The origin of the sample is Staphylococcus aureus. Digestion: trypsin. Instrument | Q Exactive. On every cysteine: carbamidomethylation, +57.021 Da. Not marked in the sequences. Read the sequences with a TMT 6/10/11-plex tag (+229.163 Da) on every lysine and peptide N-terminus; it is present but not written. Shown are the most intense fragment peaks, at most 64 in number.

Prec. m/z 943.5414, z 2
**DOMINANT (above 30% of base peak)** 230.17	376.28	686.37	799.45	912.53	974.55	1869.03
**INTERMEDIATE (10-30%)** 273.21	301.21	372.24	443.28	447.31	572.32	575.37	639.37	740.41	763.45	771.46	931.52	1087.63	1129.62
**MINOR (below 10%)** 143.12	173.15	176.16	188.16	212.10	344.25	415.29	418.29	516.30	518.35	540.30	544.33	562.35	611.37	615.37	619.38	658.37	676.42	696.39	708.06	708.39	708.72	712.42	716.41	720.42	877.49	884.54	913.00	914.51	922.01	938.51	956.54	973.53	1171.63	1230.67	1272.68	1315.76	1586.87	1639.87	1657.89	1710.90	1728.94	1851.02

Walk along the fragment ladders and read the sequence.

Precursor neutral mass is 1885.068 Da (m/z 943.5414, charge state 2+).

Stepping through the y ions from the C-terminus, beginning from water plus a proton (19.018):
y1 376.28: +357.26 = K(+229.16)
y2 447.31: +71.03 = A
y3 518.35: +71.04 = A
y4 575.37: +57.02 = G
y5 676.42: +101.05 = T
y6 763.45: +87.03 = S
y7 877.49: +114.04 = N
y8 974.55: +97.06 = P
y9 1087.63: +113.08 = L/I
Final y -> MH+: 798.45 = an unassigned stretch

b ions, from the N-terminus, starting at a proton (1.007):
b1 301.21: +300.20 = A with the terminal +229.16
b2 372.24: +71.03 = A
b3 443.28: +71.04 = A
b4 572.32: +129.04 = E
b5 686.37: +114.05 = N
b6 799.45: +113.08 = L/I
b7 912.53: +113.08 = L/I

Result: AAAENIIPNSTGAAK, 1885.067 Da (calculated). The steps do not tell L from I, so the letters chosen there are not shown by the ladders.

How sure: 99%
Matched peaks:
mz,ion
376.28,y1
447.31,y2
518.35,y3
575.37,y4
676.42,y5
763.45,y6
877.49,y7
974.55,y8
1087.63,y9
301.21,b1
372.24,b2
443.28,b3
572.32,b4
686.37,b5
799.45,b6
912.53,b7
956.54,y8-H2O
273.21,a1
344.25,a2
415.29,a3
544.33,a4
658.37,a5
771.46,a6
884.54,a7
212.10,int PN
230.17,whole tag